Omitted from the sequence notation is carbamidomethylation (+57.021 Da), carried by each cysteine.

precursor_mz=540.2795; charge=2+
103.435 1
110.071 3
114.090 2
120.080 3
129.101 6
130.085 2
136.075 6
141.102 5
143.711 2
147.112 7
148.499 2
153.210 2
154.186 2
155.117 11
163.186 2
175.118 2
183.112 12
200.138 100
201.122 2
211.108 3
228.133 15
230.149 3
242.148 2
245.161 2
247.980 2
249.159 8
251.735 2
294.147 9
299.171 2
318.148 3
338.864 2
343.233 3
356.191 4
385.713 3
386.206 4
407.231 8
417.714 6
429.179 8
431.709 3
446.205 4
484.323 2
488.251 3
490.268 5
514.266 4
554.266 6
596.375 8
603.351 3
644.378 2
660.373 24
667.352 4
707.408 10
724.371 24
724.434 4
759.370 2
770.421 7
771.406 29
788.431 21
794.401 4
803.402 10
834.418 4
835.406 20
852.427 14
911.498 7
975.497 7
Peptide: NIQGLM[Oxidation]IM[Oxidation]K, 99%
Modified residues: oxidation on M6 and oxidation on M8
Molecular formula: C45H82N12O14S2
Protein: Acriflavin resistance protein (Fjoh_4285, A5FBY4)
Taxon: Flavobacterium johnsoniae
Measured neutral mass: 1078.544 Da
Ion assignments:
103.435 1 ?
110.071 3 ?
114.090 2 ?
120.080 3 ?
129.101 6 y1-H2O+
130.085 2 y1-NH3+
136.075 6 ?
141.102 5 ?
143.711 2 ?
147.112 7 y1+
148.499 2 ?
153.210 2 ?
154.186 2 ?
155.117 11 ?
163.186 2 ?
175.118 2 ?
183.112 12 ?
200.138 100 a2+
201.122 2 ?
211.108 3 b2-NH3+
228.133 15 b2+
230.149 3 y2-CH4SO+
242.148 2 IQ internal
245.161 2 ?
247.980 2 ?
249.159 8 ?
251.735 2 ?
294.147 9 y2+
299.171 2 IQG internal
318.148 3 GLM[Oxidation] internal
338.864 2 ?
343.233 3 y3-CH4SO+
356.191 4 b3+
385.713 3 ?
386.206 4 ?
407.231 8 y3+
417.714 6 ?
429.179 8 ?
431.709 3 ?
446.205 4 QGLM[Oxidation] internal
484.323 2 ?
488.251 3 ?
490.268 5 y4-CH4SO+
514.266 4 ?
554.266 6 y4+
596.375 8 ?
603.351 3 y5-CH4SO+
644.378 2 ?
660.373 24 y6-CH4SO+
667.352 4 y5+
707.408 10 ?
724.371 24 y6+
724.434 4 ?
759.370 2 ?
770.421 7 ?
771.406 29 ?
788.431 21 y7-CH4SO+
794.401 4 ?
803.402 10 ?
834.418 4 ?
835.406 20 y7-NH3+
852.427 14 y7+
911.498 7 ?
975.497 7 ?

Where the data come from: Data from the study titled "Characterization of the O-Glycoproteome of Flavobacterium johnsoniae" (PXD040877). The sample analysed here came from Flavobacterium johnsoniae UW101. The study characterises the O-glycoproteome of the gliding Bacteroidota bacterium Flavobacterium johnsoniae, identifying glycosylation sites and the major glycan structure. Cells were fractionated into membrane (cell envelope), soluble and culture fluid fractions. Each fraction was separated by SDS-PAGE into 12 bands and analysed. Sample conditions: strain: UW101; material: soluble fraction; extract: SDS-PAGE gel bands, trypsin digest. Digestion was done with trypsin. MS/MS acquired on Orbitrap Fusion Lumos.